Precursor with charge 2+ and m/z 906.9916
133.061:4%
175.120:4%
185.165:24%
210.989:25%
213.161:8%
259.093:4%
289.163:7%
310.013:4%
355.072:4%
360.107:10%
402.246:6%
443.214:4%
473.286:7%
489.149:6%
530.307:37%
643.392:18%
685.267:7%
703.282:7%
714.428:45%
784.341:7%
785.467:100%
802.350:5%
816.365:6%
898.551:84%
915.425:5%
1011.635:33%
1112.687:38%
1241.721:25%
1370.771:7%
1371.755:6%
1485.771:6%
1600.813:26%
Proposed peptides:
  LVDDEETLIAALGALGGR (secure, 99%)
Calculated mass: 1811.9629 Da
Explained intensity: 87%
Bonds covered: 14 of 17
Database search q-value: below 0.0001
Residues the ladder does not order: L1-V2
Peak labels:
y1: 175.120
a2: 185.165
b2: 213.161
internal-EE: 259.093
y3: 289.163
internal-DDE: 360.107
y4: 402.246
b4: 443.214
y5: 473.286
internal-DDEE: 489.149
y6: 530.307
y7: 643.392
y8: 714.428
b7-H2O: 784.341
y9: 785.467
b7: 802.350
y10: 898.551
y11: 1011.635
y12: 1112.687
y13: 1241.721
y14: 1370.771
y16: 1600.813

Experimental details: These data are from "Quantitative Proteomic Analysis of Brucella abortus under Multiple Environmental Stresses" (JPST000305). The specimen is from Brucella abortus. Sample details: strain: 104-M; material: cells. The digesting enzyme was trypsin. Instrument of acquisition: Q Exactive.